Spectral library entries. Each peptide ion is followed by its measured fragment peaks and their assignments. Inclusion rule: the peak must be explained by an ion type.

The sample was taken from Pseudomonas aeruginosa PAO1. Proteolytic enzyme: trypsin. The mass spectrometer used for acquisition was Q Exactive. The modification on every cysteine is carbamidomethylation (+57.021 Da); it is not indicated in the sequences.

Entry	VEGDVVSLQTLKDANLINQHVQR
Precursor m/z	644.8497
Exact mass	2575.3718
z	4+
mz | rel_int | annotation
175.118 | 25 | y1
187.107 | 10 | internal VS
201.123 | 100 | a2
229.117 | 45 | b2
244.129 | 9 | internal KD
272.123 | 39 | internal GDV
284.087 | 10 | internal EGD-H2O
286.140 | 5 | b3
302.098 | 20 | internal EGD
303.176 | 13 | y2
325.184 | 10 | internal LQT-H2O
343.195 | 14 | internal LQT
373.171 | 10 | a4
401.166 | 14 | b4
402.245 | 13 | y3
539.301 | 16 | y4
631.022 | 5 | y16³⁺
660.029 | 11 | y17³⁺
667.353 | 16 | y5
781.404 | 67 | y6
825.452 | 13 | y14²⁺
880.978 | 13 | y15-NH3²⁺
889.488 | 9 | y15²⁺
894.479 | 25 | y7
946.027 | 8 | y16²⁺
946.525 | 11 | y16²⁺ iso1
981.039 | 4 | y17-NH3²⁺
981.537 | 10 | y17-NH3²⁺ iso1
989.543 | 24 | y17²⁺
990.042 | 39 | y17²⁺ iso1
1007.570 | 11 | y8
1039.071 | 10 | y18²⁺
1039.570 | 14 | y18²⁺ iso1
1121.608 | 5 | y9
1192.647 | 12 | y10
1307.681 | 16 | y11
1435.789 | 5 | y12
Match probability: 0.99